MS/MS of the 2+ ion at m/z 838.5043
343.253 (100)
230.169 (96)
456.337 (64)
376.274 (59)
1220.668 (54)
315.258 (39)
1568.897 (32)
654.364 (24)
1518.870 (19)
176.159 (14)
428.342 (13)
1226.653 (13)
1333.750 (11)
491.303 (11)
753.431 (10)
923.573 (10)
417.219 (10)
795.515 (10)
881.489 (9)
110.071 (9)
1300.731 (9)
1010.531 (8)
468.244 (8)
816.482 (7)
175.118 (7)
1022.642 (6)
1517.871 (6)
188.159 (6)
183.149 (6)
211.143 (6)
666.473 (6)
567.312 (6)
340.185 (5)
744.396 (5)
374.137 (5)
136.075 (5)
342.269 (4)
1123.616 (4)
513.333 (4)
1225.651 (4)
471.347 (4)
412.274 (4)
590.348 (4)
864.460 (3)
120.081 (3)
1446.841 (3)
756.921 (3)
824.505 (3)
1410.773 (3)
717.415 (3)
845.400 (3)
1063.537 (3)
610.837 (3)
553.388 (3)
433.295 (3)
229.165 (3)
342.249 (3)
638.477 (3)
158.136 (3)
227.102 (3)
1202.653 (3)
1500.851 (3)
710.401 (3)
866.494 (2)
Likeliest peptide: [TMT6plex]-LLPLEQVYDK[TMT6plex]
Probability correct: 99%
Molecular formula: C73[13C]8H132N14[15N]2O21; Calculated monoisotopic mass: 1674.9962 Da; Share of listed intensity explained: 75%; Cleavages seen: 9 of 9; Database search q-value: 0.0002; Protein: BBSome complex member BBS5 (NEMVEDRAFT_v1g164107, A7RY88); Residues: 152-161; Protein's organism: Nematostella vectensis; Precursor neutral mass: 1674.994 Da; Order taken from the database: none
Ion assignments: 136.08: Y immonium; 183.15: internal LP-CO; 211.14: internal LP; 230.17: whole tag; 315.26: a1; 340.19: internal PLE; 343.25: b1; 376.27: y1; 428.34: a2; 456.34: b2; 468.24: internal PLEQ; 491.30: y2; 553.39: b3; 567.31: internal PLEQV; 610.84: y8++; 638.48: a4; 654.36: y3; 666.47: b4; 753.43: y4; 795.52: b5; 864.46: y5-NH3; 881.49: y5; 923.57: b6; 1010.53: y6; 1022.64: b7; 1123.62: y7; 1202.65: y8-H2O; 1220.67: y8; 1300.73: b9; 1333.75: y9

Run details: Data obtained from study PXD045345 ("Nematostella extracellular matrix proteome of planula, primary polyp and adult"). The sample was taken from Nematostella vectensis. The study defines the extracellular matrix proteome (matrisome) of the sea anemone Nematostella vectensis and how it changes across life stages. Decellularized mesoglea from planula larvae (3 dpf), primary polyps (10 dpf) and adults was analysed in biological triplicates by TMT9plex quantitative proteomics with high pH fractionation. Sample conditions: material: decellularized mesoglea (extracellular matrix). Protease used: trypsin. Data were collected on Q Exactive.